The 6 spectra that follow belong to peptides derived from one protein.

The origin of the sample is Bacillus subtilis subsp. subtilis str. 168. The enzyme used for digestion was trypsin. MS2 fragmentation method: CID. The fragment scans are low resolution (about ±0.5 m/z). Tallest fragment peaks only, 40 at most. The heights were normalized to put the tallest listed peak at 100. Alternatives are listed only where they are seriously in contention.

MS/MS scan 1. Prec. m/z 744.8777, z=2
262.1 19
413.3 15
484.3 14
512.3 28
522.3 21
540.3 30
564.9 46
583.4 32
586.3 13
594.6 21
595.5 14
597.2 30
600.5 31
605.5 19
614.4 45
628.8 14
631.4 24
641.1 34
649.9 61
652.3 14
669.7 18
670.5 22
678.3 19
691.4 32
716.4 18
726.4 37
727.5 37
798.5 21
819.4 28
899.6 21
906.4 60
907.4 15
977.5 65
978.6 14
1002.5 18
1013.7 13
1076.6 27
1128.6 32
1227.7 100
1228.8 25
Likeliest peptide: LVAEVASKTNDVAGD
How sure: 99%
Peak identities:
262.1 y3
691.4 y7
819.4 y8
906.4 y9
977.5 y10
1076.6 y11
413.3 b4
512.3 b5
583.4 b6
670.5 b7
798.5 b8
899.6 b9
1013.7 b10
1128.6 b11
564.9 b11(2+)
1227.7 b12
614.4 b12(2+)
649.9 b13(2+)
594.6 y12-H2O(2+)
652.3 b7-H2O
484.3 a5
907.4 y9+i
978.6 y10+i
1228.8 b12+i

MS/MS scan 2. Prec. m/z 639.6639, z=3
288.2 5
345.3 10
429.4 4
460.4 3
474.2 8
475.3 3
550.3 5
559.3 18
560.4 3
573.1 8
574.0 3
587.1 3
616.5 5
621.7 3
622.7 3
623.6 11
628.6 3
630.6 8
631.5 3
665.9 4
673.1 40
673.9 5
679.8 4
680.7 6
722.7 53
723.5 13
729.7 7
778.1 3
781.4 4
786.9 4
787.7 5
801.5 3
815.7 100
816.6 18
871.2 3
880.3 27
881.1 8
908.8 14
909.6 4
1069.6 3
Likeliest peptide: TGEWVNMIEKGIVDPTK
How sure: 99%
Peak identities:
345.3 y3
460.4 y4
559.3 y5
429.4 y8(2+)
550.3 y10(2+)
673.1 y12(2+)
722.7 y13(2+)
815.7 y14(2+)
880.3 y15(2+)
908.8 y16(2+)
288.2 b3
474.2 b4
573.1 b5
623.6 b11(2+)
679.8 b12(2+)
786.9 b14(2+)
475.3 b4+i
560.4 y5+i
574.0 b5+i

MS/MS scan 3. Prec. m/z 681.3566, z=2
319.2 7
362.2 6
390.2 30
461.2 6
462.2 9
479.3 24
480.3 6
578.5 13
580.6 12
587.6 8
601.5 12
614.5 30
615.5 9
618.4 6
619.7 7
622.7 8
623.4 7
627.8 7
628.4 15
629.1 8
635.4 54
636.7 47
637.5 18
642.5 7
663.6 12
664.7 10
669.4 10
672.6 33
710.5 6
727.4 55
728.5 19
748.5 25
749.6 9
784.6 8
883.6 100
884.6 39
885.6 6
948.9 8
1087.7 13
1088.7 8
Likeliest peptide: LKNEEIGVGFNAA
How sure: 99%
Peak identities:
479.3 y5
578.5 y6
635.4 y7
748.5 y8
614.5 b5
727.4 b6
784.6 b7
883.6 b8
1087.7 b10
601.5 b11(2+)
618.4 y7-NH3
710.5 b6-NH3
672.6 parent-H2O(2+)
480.3 y5+i
615.5 b5+i
728.5 b6+i
749.6 y8+i
884.6 b8+i
1088.7 b10+i

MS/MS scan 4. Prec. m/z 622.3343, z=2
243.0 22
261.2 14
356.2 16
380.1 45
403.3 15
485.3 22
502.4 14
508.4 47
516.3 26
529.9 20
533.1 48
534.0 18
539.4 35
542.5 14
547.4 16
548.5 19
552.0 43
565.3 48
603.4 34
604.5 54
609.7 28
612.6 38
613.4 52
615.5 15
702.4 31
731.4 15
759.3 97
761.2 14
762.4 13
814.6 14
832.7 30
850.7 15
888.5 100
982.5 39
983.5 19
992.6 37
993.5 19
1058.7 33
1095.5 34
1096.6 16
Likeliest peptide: NAGLEGSVIVER
How sure: 99%
Peak identities:
403.3 y3
516.3 y4
615.5 y5
702.4 y6
759.3 y7
380.1 y7(2+)
888.5 y8
1058.7 y10
529.9 y10(2+)
565.3 y11(2+)
243.0 b3
356.2 b4
485.3 b5
613.4 parent-H2O(2+)

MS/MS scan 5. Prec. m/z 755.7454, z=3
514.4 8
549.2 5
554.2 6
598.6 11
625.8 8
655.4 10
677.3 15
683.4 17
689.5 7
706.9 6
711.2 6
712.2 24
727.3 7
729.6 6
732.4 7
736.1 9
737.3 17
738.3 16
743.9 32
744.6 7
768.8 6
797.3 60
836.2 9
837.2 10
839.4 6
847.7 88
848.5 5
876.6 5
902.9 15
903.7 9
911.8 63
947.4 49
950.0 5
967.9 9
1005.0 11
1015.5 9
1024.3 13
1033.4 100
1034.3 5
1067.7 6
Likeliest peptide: AEGDAQTGINIVLRALEEPIR
How sure: 99%
Peak identities:
514.4 y4
598.6 y10(2+)
712.2 y12(2+)
797.3 y14(2+)
847.7 y15(2+)
911.8 y16(2+)
947.4 y17(2+)
1005.0 y18(2+)
1033.4 y19(2+)
876.6 b17(2+)
554.2 b6-H2O
655.4 b7-H2O or y11(2+)

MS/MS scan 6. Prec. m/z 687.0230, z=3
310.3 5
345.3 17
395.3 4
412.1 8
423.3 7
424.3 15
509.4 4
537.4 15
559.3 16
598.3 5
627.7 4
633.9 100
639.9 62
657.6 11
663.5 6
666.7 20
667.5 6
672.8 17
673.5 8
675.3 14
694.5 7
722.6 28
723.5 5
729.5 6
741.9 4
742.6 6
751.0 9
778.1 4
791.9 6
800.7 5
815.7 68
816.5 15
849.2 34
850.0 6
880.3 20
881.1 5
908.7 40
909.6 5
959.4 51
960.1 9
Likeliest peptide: AATGEWVNMIEKGIVDPTK
How sure: 99%
Peak identities:
345.3 y3
559.3 y5
729.5 y7
672.8 y12(2+)
722.6 y13(2+)
815.7 y14(2+)
880.3 y15(2+)
908.7 y16(2+)
959.4 y17(2+)
639.9 y17(3+)
537.4 b10(2+)
694.5 b13(2+)
751.0 b14(2+)
800.7 b15(2+)
598.3 b6-H2O
741.9 b14-H2O(2+)
849.2 b16-H2O(2+)

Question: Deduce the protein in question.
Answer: Chaperonin GroEL (groEL, P28598).

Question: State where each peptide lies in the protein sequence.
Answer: LVAEVASKTNDVAGD (72-86), AEGDAQTGINIVLRALEEPIR (429-449), NAGLEGSVIVER (454-465), LKNEEIGVGFNAA (466-478), AATGEWVNMIEKGIVDPTK (477-495), TGEWVNMIEKGIVDPTK (479-495).

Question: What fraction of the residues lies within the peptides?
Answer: Sequence coverage is 14% (78 of 544 residues).